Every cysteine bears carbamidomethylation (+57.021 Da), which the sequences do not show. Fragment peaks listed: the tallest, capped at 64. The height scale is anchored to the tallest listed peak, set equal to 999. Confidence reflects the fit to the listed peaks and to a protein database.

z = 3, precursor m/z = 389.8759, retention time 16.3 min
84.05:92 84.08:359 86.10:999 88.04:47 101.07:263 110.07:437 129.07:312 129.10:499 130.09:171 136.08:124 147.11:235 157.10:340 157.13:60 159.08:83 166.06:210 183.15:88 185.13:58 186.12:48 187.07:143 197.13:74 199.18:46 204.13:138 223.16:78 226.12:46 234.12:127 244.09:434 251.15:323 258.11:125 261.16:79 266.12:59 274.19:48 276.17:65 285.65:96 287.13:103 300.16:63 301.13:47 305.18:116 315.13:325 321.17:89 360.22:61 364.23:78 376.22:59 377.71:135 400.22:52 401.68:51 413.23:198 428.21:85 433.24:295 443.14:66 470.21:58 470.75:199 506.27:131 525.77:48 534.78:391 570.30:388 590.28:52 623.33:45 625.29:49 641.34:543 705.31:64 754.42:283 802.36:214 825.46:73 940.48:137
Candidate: VGADALAHGATGK
Probability correct: 0.99
Not ruled out: n/a
Modifications: none; Formula: C49H82N16O17; Calculated mass: 1166.6044 Da; Share of listed intensity explained: 79%; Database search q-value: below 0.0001; Protein: Argininosuccinate synthase (argG, Q7MYD8); Position in protein: 114-126; Taxon: Photorhabdus laumondii; Neutral mass: 1166.606 Da
Identified fragments:
- 84.08: K-NH3 immonium
- 86.10: L/I immonium
- 88.04: D immonium
- 101.07: int. GA-CO
- 110.07: H immonium
- 129.07: int. GA
- 129.10: a2
- 130.09: y1-NH3
- 147.11: y1
- 157.10: b2
- 157.13: int. AL-CO
- 159.08: int. TG
- 185.13: int. AL
- 186.12: y2-H2O
- 187.07: int. AD
- 204.13: y2
- 244.09: int. GAD
- 258.11: int. ADA
- 266.12: int. AHG
- 285.65: y6²⁺
- 287.13: int. GATG
- 300.16: int. DAL
- 305.18: y3
- 315.13: int. GADA
- 321.17: y7²⁺
- 376.22: y4
- 377.71: y8²⁺
- 413.23: y9²⁺
- 433.24: y5
- 470.75: y10²⁺
- 506.27: y11²⁺
- 525.77: y12-H2O²⁺
- 534.78: y12²⁺
- 570.30: y6
- 623.33: y7-H2O
- 641.34: y7
- 754.42: y8
- 825.46: y9
- 940.48: y10

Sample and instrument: The analysed material came from Photorhabdus laumondii. Cell pellets lysed in deoxycholate buffer, reduced with TCEP, alkylated with chloroacetamide, trypsin digested, desalted on C18 spin columns; nanoLC C18 30 min gradient on Q Exactive Plus, label-free quantification. Proteins were digested with trypsin.